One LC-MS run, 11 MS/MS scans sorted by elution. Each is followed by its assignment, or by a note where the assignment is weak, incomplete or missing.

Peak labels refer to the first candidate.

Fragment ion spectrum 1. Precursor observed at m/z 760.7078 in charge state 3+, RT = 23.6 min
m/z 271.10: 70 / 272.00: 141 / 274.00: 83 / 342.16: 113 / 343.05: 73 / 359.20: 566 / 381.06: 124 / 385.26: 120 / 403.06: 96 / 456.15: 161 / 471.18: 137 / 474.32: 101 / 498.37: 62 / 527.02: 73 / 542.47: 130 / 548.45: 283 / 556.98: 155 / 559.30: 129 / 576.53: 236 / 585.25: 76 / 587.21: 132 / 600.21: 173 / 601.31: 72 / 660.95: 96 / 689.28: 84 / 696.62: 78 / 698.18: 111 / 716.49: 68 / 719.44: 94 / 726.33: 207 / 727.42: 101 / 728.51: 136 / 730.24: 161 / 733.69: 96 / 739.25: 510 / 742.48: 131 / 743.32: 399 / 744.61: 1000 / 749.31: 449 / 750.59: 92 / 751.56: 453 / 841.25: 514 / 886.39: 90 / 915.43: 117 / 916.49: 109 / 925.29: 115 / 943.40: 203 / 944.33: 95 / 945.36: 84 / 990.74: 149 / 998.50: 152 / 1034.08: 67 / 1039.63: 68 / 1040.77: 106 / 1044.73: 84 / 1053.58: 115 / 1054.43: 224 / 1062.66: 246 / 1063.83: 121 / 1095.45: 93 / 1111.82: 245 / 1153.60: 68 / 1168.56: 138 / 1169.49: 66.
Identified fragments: b5 at 471.18, y6-NH3 at 559.30, b6 at 600.21, b6 isotope at 601.31, y15²⁺ at 698.18, b8 at 728.51, y16²⁺ at 733.69, y19²⁺ at 841.25, b10 at 886.39, b11 at 943.40, b11 isotope at 944.33, y22²⁺ at 990.74, y10-NH3 at 998.50, y23²⁺ at 1034.08, b24-H2O²⁺ at 1044.73, b24²⁺ or y24-H2O²⁺ at 1053.58, y24²⁺ at 1062.66, b14 at 1168.56
Candidate peptides:
- RGSP(ox)GEAGSAGPAGPP(ox)GLRGSP(ox)GSR (prob. 0.75)
Neutral mass: 2279.102 Da

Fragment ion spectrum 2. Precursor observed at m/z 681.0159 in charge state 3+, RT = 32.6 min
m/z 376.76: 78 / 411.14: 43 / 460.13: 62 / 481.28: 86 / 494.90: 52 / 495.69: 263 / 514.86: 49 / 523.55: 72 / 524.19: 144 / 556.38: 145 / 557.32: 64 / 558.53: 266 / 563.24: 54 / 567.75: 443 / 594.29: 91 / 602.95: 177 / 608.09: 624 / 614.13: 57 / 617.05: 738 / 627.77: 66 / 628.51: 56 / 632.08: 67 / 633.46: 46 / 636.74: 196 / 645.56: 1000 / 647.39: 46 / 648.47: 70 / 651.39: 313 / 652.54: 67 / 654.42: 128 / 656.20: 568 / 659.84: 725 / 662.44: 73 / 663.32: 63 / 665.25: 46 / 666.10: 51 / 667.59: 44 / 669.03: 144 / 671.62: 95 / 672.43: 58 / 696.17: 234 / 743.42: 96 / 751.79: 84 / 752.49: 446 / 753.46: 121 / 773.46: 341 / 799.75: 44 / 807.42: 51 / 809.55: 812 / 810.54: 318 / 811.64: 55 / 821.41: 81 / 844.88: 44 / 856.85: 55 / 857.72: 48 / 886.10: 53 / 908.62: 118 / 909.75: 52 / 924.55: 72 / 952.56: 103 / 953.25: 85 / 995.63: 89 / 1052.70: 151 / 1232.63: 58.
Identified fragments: no assignments
Candidate peptides: none found
Neutral mass: 2040.026 Da

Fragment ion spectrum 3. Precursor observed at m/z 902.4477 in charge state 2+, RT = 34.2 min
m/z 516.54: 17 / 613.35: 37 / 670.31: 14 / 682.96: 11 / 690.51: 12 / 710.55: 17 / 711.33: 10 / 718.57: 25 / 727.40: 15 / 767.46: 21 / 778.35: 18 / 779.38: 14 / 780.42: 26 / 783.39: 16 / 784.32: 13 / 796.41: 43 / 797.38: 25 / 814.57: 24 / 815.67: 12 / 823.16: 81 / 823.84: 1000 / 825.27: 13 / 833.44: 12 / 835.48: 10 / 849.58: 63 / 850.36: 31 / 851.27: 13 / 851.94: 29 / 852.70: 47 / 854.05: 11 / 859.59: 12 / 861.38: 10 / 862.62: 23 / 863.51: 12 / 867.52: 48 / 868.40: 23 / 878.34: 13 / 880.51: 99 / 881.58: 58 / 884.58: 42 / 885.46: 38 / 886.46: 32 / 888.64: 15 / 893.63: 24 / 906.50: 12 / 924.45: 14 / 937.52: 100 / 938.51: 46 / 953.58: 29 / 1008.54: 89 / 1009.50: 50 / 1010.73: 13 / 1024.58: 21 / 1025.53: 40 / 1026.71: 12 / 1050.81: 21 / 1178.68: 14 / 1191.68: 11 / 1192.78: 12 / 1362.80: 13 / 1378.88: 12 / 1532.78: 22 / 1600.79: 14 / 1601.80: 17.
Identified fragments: y7 at 613.35, b9 at 796.41, b9 isotope at 797.38, y19-H2O²⁺ at 814.57, y19²⁺ at 823.84, b10-H2O at 849.58, y20²⁺ at 851.94, b10 at 867.52, b10 isotope at 868.40, y10 at 880.51, y10 isotope at 881.58, precursor-H2O²⁺ at 893.63, y11 at 937.52, y11 isotope at 938.51, y12 at 1008.54, y12 isotope at 1009.50, y18 at 1532.78, b19 at 1600.79, b19 isotope at 1601.80
Candidate peptides:
- TGP(ox)P(ox)GPSGIAGPP(ox)GPP(ox)GAAGK (prob. 0.55)
- TGPP(ox)GP(ox)SGIAGPP(ox)GPP(ox)GAAGK (prob. 0.10)
The doubt is over which residue is modified.
Neutral mass: 1802.881 Da

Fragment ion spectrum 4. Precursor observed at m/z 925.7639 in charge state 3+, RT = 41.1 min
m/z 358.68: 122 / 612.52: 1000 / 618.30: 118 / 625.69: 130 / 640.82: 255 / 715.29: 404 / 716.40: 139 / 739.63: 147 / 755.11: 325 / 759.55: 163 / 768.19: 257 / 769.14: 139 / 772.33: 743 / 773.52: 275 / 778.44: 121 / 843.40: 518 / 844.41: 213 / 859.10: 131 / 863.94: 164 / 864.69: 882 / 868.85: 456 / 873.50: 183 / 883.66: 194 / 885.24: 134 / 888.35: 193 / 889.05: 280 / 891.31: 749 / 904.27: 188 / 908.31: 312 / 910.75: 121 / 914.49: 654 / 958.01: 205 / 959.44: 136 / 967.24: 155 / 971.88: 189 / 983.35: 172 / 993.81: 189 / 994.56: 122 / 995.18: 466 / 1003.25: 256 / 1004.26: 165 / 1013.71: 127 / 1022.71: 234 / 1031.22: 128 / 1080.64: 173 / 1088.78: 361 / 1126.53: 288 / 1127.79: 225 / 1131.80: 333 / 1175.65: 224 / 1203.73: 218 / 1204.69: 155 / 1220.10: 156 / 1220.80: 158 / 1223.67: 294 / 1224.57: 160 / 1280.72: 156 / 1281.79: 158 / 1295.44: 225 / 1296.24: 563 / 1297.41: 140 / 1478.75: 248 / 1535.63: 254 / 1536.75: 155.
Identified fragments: y13²⁺ at 612.52, y6 at 618.30, y14²⁺ at 640.82, y7 at 715.29, y7 isotope at 716.40, y16²⁺ at 755.11, y8 at 772.33, y8 isotope at 773.52, y9 at 843.40, y9 isotope at 844.41, y19²⁺ at 888.35, b21-H2O²⁺ at 958.01, b21²⁺ at 967.24, y21²⁺ at 995.18, b23²⁺ at 1031.22, y12 at 1126.53, y24²⁺ at 1131.80, y26²⁺ at 1203.73, b27-H2O²⁺ at 1220.10, y13 at 1223.67, y13 isotope at 1224.57, y14 at 1280.72, y28²⁺ at 1295.44
Candidate peptides:
- QGPSGSSGERGPP(ox)GPMGPP(ox)GLAGPP(ox)GESGR (prob. 0.35)
Neutral mass: 2774.270 Da

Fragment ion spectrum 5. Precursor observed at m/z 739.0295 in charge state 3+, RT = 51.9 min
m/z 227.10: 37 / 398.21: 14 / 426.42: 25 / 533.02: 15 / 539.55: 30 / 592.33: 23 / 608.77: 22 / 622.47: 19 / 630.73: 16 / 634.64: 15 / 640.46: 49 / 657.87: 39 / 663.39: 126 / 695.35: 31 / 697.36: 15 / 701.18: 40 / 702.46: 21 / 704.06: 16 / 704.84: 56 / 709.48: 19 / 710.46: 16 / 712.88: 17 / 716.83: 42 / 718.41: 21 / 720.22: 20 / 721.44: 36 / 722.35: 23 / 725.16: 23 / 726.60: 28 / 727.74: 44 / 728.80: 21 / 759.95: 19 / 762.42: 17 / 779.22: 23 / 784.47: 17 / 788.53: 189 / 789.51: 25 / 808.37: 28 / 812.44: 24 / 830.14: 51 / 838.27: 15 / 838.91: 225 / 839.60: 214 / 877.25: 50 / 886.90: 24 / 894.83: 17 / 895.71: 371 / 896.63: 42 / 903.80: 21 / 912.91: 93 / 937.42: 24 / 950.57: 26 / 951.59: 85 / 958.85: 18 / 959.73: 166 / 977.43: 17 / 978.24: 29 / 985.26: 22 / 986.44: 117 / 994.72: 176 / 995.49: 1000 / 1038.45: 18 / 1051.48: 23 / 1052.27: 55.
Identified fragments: b4 at 426.42, b5 at 539.55, y5 at 592.33, b6 at 640.46, y6 at 721.44, y14²⁺ at 788.53, y7 at 808.37, b15²⁺ at 812.44, y15²⁺ at 838.91, y16²⁺ at 895.71, y8 at 937.42, y17²⁺ at 959.73, y18-H2O²⁺ or y18-NH3²⁺ at 986.44, y18²⁺ at 994.72, y19²⁺ at 1051.48
Candidate peptides:
- ILAQITGTEHLTESEN(deam)DNTK (prob. 0.50)
- ILAQITGTEHLTESENDN(deam)TK (prob. 0.45)
The doubt is over which residue is modified.
Species: Mus musculus | Neutral mass: 2214.067 Da

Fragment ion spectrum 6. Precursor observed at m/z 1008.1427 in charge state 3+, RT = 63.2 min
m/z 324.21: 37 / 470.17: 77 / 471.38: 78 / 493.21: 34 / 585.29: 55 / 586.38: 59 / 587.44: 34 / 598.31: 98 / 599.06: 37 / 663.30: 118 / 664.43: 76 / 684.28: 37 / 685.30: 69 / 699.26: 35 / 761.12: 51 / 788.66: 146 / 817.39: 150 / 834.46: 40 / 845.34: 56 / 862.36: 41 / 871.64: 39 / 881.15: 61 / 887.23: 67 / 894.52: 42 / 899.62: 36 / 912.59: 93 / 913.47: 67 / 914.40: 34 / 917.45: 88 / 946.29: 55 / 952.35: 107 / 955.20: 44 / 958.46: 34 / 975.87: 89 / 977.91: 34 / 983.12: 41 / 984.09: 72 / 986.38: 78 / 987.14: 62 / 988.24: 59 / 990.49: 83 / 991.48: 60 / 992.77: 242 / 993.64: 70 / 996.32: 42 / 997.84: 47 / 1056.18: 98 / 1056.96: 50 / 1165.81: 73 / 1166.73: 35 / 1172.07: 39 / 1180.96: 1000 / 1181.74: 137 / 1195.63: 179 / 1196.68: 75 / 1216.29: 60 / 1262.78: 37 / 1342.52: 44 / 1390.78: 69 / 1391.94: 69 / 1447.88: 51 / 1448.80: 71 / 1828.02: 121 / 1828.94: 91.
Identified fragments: y13²⁺ at 598.31, b8 at 663.30, y17²⁺ at 788.66, y19²⁺ at 881.15, y10-H2O at 894.52, y10 at 912.59, y10 isotope at 913.47, b23²⁺ at 1056.18, y25²⁺ at 1180.96, y13 at 1195.63, y13 isotope at 1196.68, y26²⁺ at 1216.29, b14 at 1262.78, b15 at 1390.78, b15 isotope at 1391.94, b16 at 1447.88, b20 at 1828.02, b20 isotope at 1828.94
Candidate peptides:
- GLP(ox)GPPGAP(ox)GPQGFQGPPGEPGEPGGSGPMGPR (prob. 0.15)
- GLPGPP(ox)GAP(ox)GPQGFQGPPGEPGEPGGSGPMGPR (prob. 0.10)
- GLP(ox)GPPGAPGP(ox)QGFQGPPGEPGEPGGSGPMGPR (prob. 0.05)
The doubt is over which residue is modified.
Neutral mass: 3021.406 Da

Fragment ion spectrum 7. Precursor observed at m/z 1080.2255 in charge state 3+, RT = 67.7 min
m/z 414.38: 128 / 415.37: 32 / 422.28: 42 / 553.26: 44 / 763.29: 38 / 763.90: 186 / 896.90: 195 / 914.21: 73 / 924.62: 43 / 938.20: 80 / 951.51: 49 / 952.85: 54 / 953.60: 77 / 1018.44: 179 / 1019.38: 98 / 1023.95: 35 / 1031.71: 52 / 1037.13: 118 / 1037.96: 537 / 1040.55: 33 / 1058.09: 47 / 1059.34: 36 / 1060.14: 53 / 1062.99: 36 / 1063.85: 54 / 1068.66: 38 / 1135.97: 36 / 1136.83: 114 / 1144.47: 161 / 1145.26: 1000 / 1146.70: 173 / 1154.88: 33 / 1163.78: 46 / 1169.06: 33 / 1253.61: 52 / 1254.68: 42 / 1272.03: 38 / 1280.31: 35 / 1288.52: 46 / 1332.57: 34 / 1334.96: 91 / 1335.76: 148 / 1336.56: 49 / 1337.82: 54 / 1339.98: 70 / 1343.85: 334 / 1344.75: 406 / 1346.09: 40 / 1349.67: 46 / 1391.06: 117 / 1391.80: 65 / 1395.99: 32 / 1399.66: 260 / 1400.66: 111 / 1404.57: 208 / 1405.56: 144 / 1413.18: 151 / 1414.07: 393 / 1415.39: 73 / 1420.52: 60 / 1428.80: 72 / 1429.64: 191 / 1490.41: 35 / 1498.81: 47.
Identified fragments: y4 at 414.38, y4 isotope at 415.37, b20²⁺ at 914.21, b10 at 951.51, y32³⁺ at 1018.44, a12 at 1136.83, b12-H2O at 1146.70, b14 at 1334.96, b29²⁺ at 1339.98, y28²⁺ at 1343.85, y14-NH3 at 1395.99, b30-H2O²⁺ at 1404.57, y14 or b30²⁺ at 1413.18
Candidate peptides:
- EGPVGLP(ox)GIDGRP(ox)GPIGPAGPRGEAGNIGFP(ox)GPK (prob. 0.35)
Neutral mass: 3237.655 Da

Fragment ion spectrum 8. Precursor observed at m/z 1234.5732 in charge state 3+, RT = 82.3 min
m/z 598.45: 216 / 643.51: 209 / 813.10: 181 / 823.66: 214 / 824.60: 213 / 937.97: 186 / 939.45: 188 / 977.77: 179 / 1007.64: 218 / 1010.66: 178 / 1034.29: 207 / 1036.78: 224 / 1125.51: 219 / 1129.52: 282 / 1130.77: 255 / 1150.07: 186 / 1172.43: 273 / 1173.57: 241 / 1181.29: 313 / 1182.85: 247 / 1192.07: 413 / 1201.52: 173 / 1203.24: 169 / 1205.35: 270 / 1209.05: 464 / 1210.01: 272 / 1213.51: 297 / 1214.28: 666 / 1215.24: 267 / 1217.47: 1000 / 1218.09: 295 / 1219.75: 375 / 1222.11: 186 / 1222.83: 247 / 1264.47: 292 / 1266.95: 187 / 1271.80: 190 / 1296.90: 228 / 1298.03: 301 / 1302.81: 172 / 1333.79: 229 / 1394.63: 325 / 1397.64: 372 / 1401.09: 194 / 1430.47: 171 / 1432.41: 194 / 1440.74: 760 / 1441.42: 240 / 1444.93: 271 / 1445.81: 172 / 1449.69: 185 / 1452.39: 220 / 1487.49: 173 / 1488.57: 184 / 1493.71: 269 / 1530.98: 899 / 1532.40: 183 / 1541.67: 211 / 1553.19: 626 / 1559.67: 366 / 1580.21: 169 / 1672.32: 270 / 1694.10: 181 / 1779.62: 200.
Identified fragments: y5 at 598.45, y7 at 823.66, b12 at 1007.64, y21²⁺ at 1129.52, y23²⁺ at 1214.28, b28²⁺ at 1266.95, b32²⁺ at 1488.57, b18 at 1541.67, b33²⁺ at 1553.19
Candidate peptides:
- TGDSGPAGPP(ox)GPPGP(ox)P(ox)GPP(ox)GPPSGGYDFSFLPQPPQEK (prob. 0.05)
- TGDSGPAGP(ox)PGPP(ox)GPP(ox)GPP(ox)GPPSGGYDFSFLPQPPQEK (prob. 0.05)
- TGDSGPAGP(ox)P(ox)GPPGPP(ox)GPP(ox)GPPSGGYDFSFLPQPPQEK (prob. 0.05)
- TGDSGPAGPPGPP(ox)GP(ox)P(ox)GPP(ox)GPPSGGYDFSFLPQPPQEK (prob. 0.05)
The doubt is over which residue is modified.
Neutral mass: 3700.698 Da

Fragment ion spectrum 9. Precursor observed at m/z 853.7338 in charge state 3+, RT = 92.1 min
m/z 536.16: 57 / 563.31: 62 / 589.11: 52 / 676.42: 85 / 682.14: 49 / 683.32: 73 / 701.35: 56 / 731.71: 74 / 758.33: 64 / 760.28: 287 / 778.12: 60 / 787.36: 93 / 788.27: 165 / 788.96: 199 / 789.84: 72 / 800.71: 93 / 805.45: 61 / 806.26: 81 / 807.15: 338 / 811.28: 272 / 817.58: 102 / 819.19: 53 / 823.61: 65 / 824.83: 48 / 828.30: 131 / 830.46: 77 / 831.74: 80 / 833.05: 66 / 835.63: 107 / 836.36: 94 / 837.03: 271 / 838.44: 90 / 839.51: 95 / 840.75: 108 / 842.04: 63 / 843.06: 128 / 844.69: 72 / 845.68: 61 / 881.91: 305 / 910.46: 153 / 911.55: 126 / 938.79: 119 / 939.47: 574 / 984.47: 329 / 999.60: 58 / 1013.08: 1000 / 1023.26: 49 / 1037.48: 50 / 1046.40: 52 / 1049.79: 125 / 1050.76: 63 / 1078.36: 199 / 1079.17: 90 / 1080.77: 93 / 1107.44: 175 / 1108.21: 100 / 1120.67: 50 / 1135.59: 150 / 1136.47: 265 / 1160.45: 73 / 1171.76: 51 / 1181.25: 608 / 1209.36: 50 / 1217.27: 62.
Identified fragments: b5 at 536.16, y5 at 563.31, y6 at 676.42, b6 at 683.32, y14²⁺ at 760.28, y7-H2O at 787.36, y15²⁺ or y7-NH3 at 788.27, y7 at 805.45, y16-H2O²⁺ at 837.03, y17²⁺ at 881.91, b9 at 984.47, y20²⁺ or b21²⁺ at 1078.36, y21²⁺ at 1135.59
Candidate peptides:
- AAFDMFDADGGGDISVK(cam)ELGTVMR (prob. 0.45)
- AAFDMFDADGGGD(cam)ISVKELGTVMR (prob. 0.15)
The doubt is over which residue is modified.
Neutral mass: 2558.180 Da

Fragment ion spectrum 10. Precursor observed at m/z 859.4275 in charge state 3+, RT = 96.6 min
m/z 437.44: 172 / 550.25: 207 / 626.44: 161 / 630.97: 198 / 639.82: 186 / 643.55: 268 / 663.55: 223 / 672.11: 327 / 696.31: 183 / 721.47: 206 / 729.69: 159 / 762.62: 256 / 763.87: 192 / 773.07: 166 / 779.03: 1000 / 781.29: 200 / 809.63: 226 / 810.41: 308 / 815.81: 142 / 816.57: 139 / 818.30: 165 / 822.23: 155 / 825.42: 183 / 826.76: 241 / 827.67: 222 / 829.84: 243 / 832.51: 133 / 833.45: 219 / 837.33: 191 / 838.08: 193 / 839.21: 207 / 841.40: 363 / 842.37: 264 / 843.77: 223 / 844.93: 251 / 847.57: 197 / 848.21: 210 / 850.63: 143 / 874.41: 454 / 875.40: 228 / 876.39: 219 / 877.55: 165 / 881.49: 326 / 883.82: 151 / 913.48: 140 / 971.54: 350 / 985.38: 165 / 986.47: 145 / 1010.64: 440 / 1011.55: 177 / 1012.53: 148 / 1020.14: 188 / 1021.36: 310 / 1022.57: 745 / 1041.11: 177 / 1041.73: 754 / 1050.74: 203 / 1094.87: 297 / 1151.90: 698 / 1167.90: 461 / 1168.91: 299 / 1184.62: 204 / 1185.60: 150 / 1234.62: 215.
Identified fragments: no assignments
Candidate peptides: unknown
Neutral mass: 2575.261 Da

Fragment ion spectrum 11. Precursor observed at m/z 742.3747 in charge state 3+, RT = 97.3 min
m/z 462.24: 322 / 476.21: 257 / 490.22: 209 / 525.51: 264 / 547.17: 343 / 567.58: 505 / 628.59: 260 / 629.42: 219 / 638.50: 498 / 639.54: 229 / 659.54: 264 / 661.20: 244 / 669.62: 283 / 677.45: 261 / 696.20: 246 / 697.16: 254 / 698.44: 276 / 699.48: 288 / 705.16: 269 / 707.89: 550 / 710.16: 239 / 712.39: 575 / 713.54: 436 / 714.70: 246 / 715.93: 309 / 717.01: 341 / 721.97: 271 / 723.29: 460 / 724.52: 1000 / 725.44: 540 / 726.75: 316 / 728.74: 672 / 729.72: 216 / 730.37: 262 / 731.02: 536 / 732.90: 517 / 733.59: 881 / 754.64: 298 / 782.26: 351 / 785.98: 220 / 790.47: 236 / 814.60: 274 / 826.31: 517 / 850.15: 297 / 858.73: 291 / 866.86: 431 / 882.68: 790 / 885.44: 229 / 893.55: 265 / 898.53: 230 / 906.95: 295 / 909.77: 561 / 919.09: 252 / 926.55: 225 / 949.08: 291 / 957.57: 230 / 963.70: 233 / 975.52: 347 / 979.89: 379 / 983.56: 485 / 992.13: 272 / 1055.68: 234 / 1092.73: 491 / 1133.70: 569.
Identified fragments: y4 at 462.24, b8²⁺ at 547.17, y10²⁺ at 567.58, b10²⁺ at 661.20, b11²⁺ at 726.75, b12²⁺ at 790.47, b6-H2O at 814.60, y14²⁺ or b13²⁺ at 826.31, b14²⁺ at 882.68, b8 at 1092.73, y10 at 1133.70
Candidate peptides:
- (cam)-KIEFEQFLPMMQAISNNK (prob. 0.15)
- KIEFE(cam)QFLPMMQAISNNK (prob. 0.10)
- K(cam)IEFEQFLPMMQAISNNK (prob. 0.10)
- KIE(cam)FEQFLPMMQAISNNK (prob. 0.05)
The doubt is over which residue is modified.
Neutral mass: 2224.102 Da

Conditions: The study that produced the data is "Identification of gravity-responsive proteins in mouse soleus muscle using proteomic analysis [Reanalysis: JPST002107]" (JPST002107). Biological source: Mus musculus. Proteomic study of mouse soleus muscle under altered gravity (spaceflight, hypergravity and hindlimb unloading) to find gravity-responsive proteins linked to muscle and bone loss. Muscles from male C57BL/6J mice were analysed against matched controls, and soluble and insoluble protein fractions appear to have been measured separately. The sample: strain: C57BL/6J; material: soleus muscle; treatment: hypergravity. The protease here was trypsin. Spectrometer: LTQ Orbitrap Elite. Fragment tolerance: 0.5 m/z.